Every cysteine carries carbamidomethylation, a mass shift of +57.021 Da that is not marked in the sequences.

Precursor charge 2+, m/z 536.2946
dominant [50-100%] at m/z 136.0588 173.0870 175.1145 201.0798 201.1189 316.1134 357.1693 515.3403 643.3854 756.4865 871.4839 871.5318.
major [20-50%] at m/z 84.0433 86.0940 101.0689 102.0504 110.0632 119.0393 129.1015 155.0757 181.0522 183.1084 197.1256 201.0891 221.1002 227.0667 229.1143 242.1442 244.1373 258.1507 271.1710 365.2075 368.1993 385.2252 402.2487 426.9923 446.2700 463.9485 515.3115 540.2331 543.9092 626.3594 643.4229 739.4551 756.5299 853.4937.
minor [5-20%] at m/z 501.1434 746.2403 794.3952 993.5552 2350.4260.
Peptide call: AEDLQINLR
Match confidence: 0.99
Modified residues: none
Calculated monoisotopic mass: 1070.5720 Da
Precursor mass error: +2.4 ppm
Explained intensity: 30%
Cleavages seen: 5 of 8
Protein match: Glycine dehydrogenase (decarboxylating) (gcvP, W9B3Q5)
Residues: 405-413
Observed mass: 1070.575 Da
Fragment assignments:
  402.25 y3 +NLR
  515.34 y4 +I
  643.39 y5 +Q
  756.49 y6 +L
  871.48 y7 +D
  201.09 b2 +AE
  316.11 b3 +D
  385.23 y3-NH3
  626.36 y5-NH3
  739.46 y6-NH3
  853.49 y7-H2O
  540.23 b5-NH3
  86.09 L/I immonium

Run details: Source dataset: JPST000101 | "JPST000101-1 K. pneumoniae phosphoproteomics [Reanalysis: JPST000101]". Species: Klebsiella pneumoniae. Experimental condition: extract: phosphopeptide enrichment. The protease here was trypsin. Instrument for these spectra: TripleTOF 5600.